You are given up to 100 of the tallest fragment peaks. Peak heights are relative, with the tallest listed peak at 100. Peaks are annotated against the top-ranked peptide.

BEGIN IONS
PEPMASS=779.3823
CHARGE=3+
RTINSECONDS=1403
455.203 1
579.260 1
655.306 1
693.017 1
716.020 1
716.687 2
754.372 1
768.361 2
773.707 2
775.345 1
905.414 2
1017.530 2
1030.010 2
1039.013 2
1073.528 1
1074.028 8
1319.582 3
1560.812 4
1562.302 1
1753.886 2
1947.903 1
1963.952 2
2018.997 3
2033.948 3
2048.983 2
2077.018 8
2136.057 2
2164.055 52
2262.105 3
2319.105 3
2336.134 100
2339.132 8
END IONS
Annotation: 455.203 -> b4, 768.361 -> b7, 773.707 -> precursor-17(3+), 905.414 -> b8, 1017.530 -> y10, 1030.010 -> b18-18(2+), 1039.013 -> b18(2+), 1073.528 -> b19-18(2+), 1074.028 -> b19-17(2+), 1319.582 -> b11, 1963.952 -> b17, 2018.997 -> y18, 2077.018 -> b18, 2136.057 -> a19, 2164.055 -> b19, 2336.134 -> precursor
Rank 1: SVMHEALHNHYTQKSLSLSPG
Reliability: probable, 90%
Mods: none; Intensity explained: 85%; Bond coverage: 8 of 20; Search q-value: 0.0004; Organism: Homo sapiens; Measured neutral mass: 2335.125 Da

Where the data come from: The sample originates from Homo sapiens. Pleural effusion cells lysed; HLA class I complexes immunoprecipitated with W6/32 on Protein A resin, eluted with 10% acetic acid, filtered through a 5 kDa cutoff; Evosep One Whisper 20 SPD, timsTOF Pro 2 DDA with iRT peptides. Protease treatment was omitted before the peptides were measured. Acquisition instrument: Bruker Daltonics timsTOF series.